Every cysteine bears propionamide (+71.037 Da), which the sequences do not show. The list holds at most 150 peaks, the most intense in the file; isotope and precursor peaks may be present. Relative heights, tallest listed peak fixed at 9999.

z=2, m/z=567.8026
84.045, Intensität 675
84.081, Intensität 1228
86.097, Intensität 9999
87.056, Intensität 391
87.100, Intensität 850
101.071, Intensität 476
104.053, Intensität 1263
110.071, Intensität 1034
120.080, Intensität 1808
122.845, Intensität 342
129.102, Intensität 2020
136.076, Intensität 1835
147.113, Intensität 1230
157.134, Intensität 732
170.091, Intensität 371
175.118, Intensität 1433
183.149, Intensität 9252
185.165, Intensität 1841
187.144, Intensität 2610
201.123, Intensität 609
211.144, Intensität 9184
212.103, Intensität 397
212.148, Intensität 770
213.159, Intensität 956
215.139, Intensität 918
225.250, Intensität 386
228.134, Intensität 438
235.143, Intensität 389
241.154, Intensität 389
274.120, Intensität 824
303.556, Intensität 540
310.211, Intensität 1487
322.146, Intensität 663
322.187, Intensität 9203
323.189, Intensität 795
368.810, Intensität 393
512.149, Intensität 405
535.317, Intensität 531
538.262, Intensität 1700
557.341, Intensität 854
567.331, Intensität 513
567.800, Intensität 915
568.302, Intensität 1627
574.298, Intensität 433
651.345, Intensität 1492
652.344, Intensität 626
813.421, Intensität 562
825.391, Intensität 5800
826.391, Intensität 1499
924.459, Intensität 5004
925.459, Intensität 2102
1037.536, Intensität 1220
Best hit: PLVCLTDFR, near certain, 99%
Calculated mass: 1133.5903 Da
Precursor mass error: +0.3 ppm
Share of listed intensity explained: 78%
Backbone bonds with an ion: 7 of 8
Source protein: 2-Hydroxyacid oxidase 2 (HAO2, Q3ZBW2)
Taxon: Bos taurus
Measured neutral mass: 1133.591 Da
Interpreted peaks: immonium L/I = 86.097 | a2 = 183.149 | y2 = 322.187 | b2 = 211.144 | y6 = 825.391 | y7 = 924.459 | int LT-CO = 187.144 | y7 13C = 925.459 | int LV-CO = 185.165 | immonium F = 120.080 | y4 = 538.262 | y6 13C = 826.391 | y5 = 651.345 | b3 = 310.211 | y1 = 175.118 | y8 = 1037.536 | int LV = 213.159 | int LT = 215.139 | precursor 2+ = 567.800 | immonium L/I 13C = 87.100 | int VC = 274.120 | y2 13C = 323.189 | b2 13C = 212.148 | y5 13C = 652.344 | b7 = 813.421

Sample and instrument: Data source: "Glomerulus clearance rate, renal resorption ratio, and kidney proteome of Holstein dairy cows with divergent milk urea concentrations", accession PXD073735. The biological source of the sample is Bos taurus. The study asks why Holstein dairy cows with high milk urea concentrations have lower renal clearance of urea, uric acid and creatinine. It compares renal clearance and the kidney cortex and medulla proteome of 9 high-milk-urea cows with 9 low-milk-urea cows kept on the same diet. Proteins were proteolysed with trypsin. These spectra were measured on Q Exactive HF.